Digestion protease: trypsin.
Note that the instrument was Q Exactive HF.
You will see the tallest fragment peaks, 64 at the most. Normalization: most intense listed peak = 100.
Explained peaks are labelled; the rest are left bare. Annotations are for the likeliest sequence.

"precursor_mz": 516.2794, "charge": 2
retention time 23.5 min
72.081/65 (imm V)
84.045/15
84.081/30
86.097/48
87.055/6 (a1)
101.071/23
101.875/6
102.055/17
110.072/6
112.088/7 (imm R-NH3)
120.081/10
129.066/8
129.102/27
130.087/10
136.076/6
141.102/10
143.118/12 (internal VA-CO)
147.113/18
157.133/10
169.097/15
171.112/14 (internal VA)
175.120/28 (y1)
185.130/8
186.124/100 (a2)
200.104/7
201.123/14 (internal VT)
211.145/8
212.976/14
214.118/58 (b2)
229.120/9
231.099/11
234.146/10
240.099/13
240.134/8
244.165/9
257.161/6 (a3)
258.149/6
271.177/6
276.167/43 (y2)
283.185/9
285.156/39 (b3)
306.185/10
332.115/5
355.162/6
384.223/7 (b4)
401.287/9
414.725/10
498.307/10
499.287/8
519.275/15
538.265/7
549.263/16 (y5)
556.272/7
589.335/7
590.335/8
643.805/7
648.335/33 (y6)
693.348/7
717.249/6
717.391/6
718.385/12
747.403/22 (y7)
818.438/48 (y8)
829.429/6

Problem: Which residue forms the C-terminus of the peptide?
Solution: That is arginine (R).

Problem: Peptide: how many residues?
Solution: It has 10 residues.

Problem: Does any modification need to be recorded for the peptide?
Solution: Nope.

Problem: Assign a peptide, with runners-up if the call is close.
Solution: NVAVVTGDTR, almost certain, 99%

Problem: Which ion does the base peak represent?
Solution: The signal at m/z 186.124 is annotated a2: the first 2 residues (NV), charge 1+, minus CO.

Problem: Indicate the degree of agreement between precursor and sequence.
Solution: Error in ppm: +3.4 (calculated m/z 516.2776).

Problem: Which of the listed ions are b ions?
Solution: b2, b3 and b4.

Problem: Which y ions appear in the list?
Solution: y1, y2, y5, y6, y7 and y8.